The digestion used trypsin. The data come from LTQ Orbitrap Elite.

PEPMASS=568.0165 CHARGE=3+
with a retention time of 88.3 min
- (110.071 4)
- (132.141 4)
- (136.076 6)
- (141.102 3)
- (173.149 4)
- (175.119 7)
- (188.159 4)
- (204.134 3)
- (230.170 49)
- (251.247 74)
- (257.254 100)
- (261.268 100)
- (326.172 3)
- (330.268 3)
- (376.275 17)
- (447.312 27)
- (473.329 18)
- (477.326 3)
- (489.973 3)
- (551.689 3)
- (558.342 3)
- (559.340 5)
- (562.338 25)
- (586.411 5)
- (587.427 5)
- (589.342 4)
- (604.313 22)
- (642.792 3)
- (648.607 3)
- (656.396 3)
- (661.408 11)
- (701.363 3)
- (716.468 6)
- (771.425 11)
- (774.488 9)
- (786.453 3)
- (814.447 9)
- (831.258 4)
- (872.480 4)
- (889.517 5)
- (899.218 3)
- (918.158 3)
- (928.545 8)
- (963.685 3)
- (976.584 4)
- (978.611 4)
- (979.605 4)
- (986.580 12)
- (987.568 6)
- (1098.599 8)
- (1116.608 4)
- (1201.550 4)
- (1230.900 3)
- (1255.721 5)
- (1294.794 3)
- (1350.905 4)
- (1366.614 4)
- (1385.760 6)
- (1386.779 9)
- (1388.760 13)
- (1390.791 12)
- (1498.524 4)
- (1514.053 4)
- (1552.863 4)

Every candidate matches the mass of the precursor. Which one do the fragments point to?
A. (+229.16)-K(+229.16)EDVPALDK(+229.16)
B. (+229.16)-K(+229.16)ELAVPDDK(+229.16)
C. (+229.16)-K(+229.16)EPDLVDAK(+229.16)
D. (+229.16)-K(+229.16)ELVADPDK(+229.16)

Best fit: C

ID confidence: near certain
Peak labels: 376.275 = y1 +K(+229.16) | 447.312 = y2 +A | 562.338 = y3 +D | 661.408 = y4 +V | 774.488 = y5 +L | 889.517 = y6 +D | 986.580 = y7 +P | 587.427 = b1 +(+229.16)-K(+229.16) | 716.468 = b2 +E | 928.545 = b4 +PD | 1255.721 = b7 +LVD | 872.480 = y6-NH3 | 1098.599 = y8-NH3 | 326.172 = int PDL | 230.170 = tag ion